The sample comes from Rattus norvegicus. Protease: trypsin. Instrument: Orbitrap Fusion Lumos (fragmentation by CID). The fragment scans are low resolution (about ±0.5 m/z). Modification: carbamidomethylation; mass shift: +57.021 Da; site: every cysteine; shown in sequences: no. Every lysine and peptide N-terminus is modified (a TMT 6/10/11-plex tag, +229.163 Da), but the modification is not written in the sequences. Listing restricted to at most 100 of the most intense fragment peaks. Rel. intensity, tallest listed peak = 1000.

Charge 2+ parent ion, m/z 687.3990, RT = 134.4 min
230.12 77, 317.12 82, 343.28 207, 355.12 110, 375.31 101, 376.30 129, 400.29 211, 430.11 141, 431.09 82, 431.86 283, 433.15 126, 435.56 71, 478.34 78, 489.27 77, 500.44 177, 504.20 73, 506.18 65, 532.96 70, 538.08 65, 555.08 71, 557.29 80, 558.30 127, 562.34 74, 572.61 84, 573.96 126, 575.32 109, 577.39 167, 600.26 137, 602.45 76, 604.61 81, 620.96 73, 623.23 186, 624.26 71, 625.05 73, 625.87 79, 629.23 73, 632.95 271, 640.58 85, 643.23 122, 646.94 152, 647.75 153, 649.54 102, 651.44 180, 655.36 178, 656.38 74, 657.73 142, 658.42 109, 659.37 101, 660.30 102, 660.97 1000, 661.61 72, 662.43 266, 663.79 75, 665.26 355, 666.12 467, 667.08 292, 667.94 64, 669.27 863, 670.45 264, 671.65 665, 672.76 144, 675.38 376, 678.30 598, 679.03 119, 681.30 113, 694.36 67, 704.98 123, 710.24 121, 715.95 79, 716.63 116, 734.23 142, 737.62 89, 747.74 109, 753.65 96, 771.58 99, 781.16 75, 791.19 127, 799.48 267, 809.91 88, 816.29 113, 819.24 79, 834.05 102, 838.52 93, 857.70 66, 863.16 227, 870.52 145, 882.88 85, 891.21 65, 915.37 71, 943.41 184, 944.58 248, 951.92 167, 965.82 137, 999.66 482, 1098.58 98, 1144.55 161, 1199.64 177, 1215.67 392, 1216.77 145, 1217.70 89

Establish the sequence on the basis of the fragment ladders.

Precursor: m/z 687.3990; charge: 2+; neutral mass: 1372.783 Da.

The y-ion series, read from the C-terminus, with a start of 19.018 (water plus a proton):
y? 375.31: +356.29 = residues left unassigned
y? 504.20: +128.89 = E
y? 575.32: +71.12 = A
y? 816.29: +240.97 = possibly L/I + Q (order not shown)
y? 944.58: +128.29 = Q
Spacing between the final y ion and MH+: 429.21 = possibly A + E, or L/I + S, or T + V, after taking off the terminal +229.16 (order not shown)

b fragments, read from the N-terminus, starting with one proton (1.007):
b1 317.12: +316.11 = S with the terminal +229.16
b3 558.30: +241.18 = possibly L/I + Q (order not shown)
b5 799.48: +241.18 = possibly L/I + Q (order not shown)
b6 870.52: +71.04 = A
b7 999.66: +129.14 = E
b8 1098.58: +98.92 = V
b9 1199.64: +101.06 = T
From the last b ion to the whole peptide (MH+ - H2O): 156.14 = R

Given the precursor mass, the b ion at 317.12 and the y ion at 944.58 break bonds that are 113.10 apart: L/I

Sequence with mass gaps: SLQ<gap 241.18>AEVTR. L is written for L/I.

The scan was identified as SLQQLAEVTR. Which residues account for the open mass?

The gap of 241.18 is QL, calculated 241.143.
Total: 1372.788 Da calculated, 1372.783 Da from the precursor.

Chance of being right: 0.99
Annotated peaks:
m/z 669.27: b4-NH3
m/z 678.30: parent-H2O(2+)
m/z 999.66: b7
m/z 799.48: b5
m/z 670.45: b4-NH3 iso1
m/z 944.58: y8
m/z 1199.64: b9
m/z 870.52: b6
m/z 558.30: b3
m/z 816.29: y7
m/z 575.32: y5
m/z 658.42: a4
m/z 375.31: y3
m/z 1098.58: b8
m/z 317.12: b1
m/z 557.29: y5-H2O
m/z 504.20: y4